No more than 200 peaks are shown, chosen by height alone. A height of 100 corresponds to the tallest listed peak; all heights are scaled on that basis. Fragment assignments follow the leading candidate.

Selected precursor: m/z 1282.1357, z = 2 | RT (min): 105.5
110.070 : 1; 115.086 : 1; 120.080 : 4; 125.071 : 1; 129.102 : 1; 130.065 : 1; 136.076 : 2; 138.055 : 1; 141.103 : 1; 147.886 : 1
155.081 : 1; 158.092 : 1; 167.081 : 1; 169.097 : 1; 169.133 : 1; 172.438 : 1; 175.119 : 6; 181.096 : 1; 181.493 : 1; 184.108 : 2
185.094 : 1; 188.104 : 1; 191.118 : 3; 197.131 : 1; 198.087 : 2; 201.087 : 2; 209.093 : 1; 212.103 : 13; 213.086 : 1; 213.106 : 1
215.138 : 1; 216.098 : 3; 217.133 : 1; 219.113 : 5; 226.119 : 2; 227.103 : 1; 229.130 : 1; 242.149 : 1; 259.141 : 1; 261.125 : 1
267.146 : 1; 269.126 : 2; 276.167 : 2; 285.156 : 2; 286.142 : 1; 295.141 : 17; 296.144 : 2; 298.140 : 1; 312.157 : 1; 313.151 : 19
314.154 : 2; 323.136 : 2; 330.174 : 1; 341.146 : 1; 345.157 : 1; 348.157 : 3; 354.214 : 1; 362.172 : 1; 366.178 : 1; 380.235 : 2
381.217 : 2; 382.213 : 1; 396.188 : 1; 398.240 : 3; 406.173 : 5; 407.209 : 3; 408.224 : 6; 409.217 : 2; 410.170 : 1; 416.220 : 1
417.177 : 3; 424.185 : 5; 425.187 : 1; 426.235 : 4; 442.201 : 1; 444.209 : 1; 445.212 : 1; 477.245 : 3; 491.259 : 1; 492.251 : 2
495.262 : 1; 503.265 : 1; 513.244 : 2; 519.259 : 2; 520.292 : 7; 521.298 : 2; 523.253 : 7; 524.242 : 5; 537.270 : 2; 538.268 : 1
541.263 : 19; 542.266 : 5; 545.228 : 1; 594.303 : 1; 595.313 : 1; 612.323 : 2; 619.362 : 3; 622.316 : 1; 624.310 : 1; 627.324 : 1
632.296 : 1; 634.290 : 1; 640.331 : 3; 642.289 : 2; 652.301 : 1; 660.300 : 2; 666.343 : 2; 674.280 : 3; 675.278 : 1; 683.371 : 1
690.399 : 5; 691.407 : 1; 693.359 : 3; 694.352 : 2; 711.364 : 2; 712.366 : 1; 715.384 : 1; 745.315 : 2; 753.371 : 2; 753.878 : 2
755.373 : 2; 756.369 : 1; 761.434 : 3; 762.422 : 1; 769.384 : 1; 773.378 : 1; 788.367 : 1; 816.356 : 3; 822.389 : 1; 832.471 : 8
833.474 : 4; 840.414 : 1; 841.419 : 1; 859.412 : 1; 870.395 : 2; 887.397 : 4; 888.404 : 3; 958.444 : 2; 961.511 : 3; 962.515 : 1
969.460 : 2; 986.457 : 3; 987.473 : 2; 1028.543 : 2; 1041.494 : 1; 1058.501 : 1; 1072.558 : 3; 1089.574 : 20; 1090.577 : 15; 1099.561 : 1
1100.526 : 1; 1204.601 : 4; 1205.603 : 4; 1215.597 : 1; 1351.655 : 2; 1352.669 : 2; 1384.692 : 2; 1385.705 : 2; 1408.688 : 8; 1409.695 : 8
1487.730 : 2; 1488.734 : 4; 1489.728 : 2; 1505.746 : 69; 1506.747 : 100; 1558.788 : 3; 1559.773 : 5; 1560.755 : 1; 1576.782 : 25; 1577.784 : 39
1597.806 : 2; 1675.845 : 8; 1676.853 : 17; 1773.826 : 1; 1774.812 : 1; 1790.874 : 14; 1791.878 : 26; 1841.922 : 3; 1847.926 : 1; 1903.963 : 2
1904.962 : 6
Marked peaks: 175.119 y1 +R | 276.167 y2 +T | 407.209 y3 +M | 520.292 y4 +L | 619.362 y5 +V | 690.399 y6 +A | 761.434 y7 +A | 832.471 y8 +A | 961.511 y9 +E | 1089.574 y10 +Q | 1204.601 y11 +D | 1408.688 y13 +GF | 1505.746 y14 +P | 753.371 y14^2+ | 1576.782 y15 +A | 1675.845 y16 +V | 1790.874 y17 +D | 1903.963 y18 +I | 219.113 b2 +FA | 348.157 b3 +E | 660.300 b6 +PNT | 773.378 b7 +I | 987.473 b9 +DV | 158.092 y1-NH3 | 259.141 y2-NH3 | 503.265 y4-NH3 | 1072.558 y10-NH3 | 1487.730 y14-H2O | 1099.561 y21-H2O^2+ | 642.289 b6-H2O | 755.373 b7-H2O | 870.395 b8-H2O | 969.460 b9-H2O | 1041.494 b10-NH3 | 191.118 a2 | 226.119 internal APG | 242.149 internal AAV | 286.142 internal DVA | 295.141 internal PNT-H2O | 298.140 internal AEP | 313.151 internal PNT | 323.136 internal EPN-H2O | 341.146 internal EPN | 417.177 internal PGFD | 426.235 internal PNTI | 444.209 internal NTID | 541.263 internal PNTID | 640.331 internal PNTIDV | 674.280 internal PGFDQE | 120.080 F immonium | 296.144 internal PNT-H2O iso1 | 314.154 internal PNT iso1 | 521.298 y4 iso1 | 542.266 internal PNTID iso1 | 675.278 internal PGFDQE iso1 | 691.407 y6 iso1 | 753.878 y14^2+ iso1 | 833.474 y8 iso1 | 962.515 y9 iso1 | 1090.577 y10 iso1 | 1205.603 y11 iso1 | 1409.695 y13 iso1 | 1506.747 y14 iso1 | 1577.784 y15 iso1 | 1791.878 y17 iso1
ID: FAEPNTIDVAPGFDQEAAAVLMTR
Reliability: firm
Formula: C113H175N29O37S
Mass error: +5.6 ppm
Matched intensity: 70%
Cleavages seen: 19 of 23
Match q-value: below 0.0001
Organism: Toxoplasma gondii

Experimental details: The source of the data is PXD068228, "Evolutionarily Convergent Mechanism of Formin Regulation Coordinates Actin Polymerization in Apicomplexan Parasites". Species of origin: Toxoplasma gondii ME49. Recorded for this sample: strain: ME49; extract: in-gel tryptic digest. Protease used: trypsin. Tandem mass spectra were obtained on Orbitrap Eclipse.